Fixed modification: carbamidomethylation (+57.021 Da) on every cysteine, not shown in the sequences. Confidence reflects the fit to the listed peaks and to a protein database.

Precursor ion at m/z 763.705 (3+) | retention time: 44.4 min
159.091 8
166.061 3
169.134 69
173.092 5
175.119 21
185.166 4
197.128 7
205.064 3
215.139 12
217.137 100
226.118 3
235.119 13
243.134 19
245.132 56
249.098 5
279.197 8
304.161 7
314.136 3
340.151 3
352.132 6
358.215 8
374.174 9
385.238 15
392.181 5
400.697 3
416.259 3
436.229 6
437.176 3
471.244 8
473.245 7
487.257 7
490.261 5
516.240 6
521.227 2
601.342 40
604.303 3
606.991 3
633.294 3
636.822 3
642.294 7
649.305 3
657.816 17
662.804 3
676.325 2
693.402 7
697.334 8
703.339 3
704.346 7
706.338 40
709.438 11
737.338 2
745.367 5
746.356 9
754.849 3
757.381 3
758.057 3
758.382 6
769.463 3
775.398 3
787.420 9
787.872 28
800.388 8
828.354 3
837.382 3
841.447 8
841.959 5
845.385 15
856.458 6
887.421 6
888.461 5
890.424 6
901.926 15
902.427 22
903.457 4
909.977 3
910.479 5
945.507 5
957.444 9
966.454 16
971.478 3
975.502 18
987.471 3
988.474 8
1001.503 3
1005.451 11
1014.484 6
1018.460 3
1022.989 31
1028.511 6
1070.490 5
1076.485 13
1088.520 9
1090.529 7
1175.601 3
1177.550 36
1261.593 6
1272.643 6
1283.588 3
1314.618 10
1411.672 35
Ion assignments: 601.342 -> y(5), 787.420 -> y(6) +W, 888.461 -> y(7) +T, 1090.529 -> y(9) +DS, 1177.550 -> y(10) +S, 1411.672 -> y(12) +PH, 706.338 -> y(12)++, 787.872 -> y(13)++ +Y, 845.385 -> y(14)++ +D, 901.926 -> y(15)++ +I, 966.454 -> y(16)++ +E, 1022.989 -> y(17)++ +L, 1088.520 -> y(18)++ +M, 245.132 -> b(2) +IM, 358.215 -> b(3) +L, 487.257 -> b(4) +E, 1314.618 -> b(11), 657.816 -> b(11)++, 436.229 -> y(7)-NH3++, 649.305 -> y(11)-NH3++, 697.334 -> y(12)-H2O++, 957.444 -> y(16)-H2O++, 1014.484 -> y(17)-NH3++, 217.137 -> a(2), 215.139 -> internal LE-CO, 235.119 -> internal PH, 243.134 -> internal LE, 374.174 -> internal MLE, 392.181 -> internal IDY, 437.176 -> internal PHSD, 471.244 -> internal LEID, 521.227 -> internal EIDY, 159.091 -> immonium W, 902.427 -> y(15)++ isotope
ID: IMLEIDYPHSDSTWPNSRK
Reliability: 99%
Modified residues: none
Formula: C101H153N27O32S
Monoisotopic mass: 2288.0896 Da
Matched intensity: 59%
Bond coverage: 13 of 18
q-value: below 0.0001
Protein: Amidohydrolase-related domain-containing protein (FRAAL3131, Q0RL30)
Residues: 325-343
Organism: Frankia alni
Observed mass: 2288.093 Da
Stretches of unproven order: P8-H9, P15-K19

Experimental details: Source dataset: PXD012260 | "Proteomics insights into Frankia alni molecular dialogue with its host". The sample derives from Frankia alni ACN14a. The peptides result from digestion with trypsin. Instrument = Q Exactive.